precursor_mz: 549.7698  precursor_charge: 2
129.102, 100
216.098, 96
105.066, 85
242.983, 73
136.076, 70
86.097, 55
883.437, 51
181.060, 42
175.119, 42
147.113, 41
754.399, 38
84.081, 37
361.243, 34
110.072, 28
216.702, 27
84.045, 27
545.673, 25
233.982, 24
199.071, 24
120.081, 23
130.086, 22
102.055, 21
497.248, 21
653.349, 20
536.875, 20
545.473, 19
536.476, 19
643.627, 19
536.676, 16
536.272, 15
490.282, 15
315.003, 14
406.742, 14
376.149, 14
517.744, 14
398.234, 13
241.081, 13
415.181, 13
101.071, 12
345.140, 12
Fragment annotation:
  129.102 y1-18
  216.098 b2
  136.076 Y immonium
  86.097 L/I immonium
  883.437 y7
  147.113 y1
  754.399 y6
  84.081 K-17 immonium
  361.243 y3
  84.045 E-18 immonium
  199.071 b2-17
  130.086 y1-17
  102.055 E immonium
  497.248 y8-18^2+
  653.349 y5
  490.282 y4
  101.071 Q immonium
  345.140 b3
Proposed peptides:
1) SQETYETLK (prob. 99%)
Chemical formula: C47H75N11O19
Calculated mass: 1097.5241 Da
Bonds covered: 6 of 8
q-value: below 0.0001
From protein: High affinity immunoglobulin epsilon receptor subunit gamma (Fcer1g, P20491)
Protein's organism: Mus musculus

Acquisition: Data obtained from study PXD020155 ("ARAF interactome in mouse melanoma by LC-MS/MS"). The sample was taken from Mus musculus. Recorded for this sample: strain: NRAS-mutated mouse melanoma cells; material: cultured melanoma cells; medium: HAM F-12 with 10% fetal bovine serum; extract: anti-ARAF immunoprecipitation, on-bead tryptic digest. Peptides were produced with trypsin as the protease. Mass spectrometer: Q Exactive HF-X. Fragmentation method: HCD.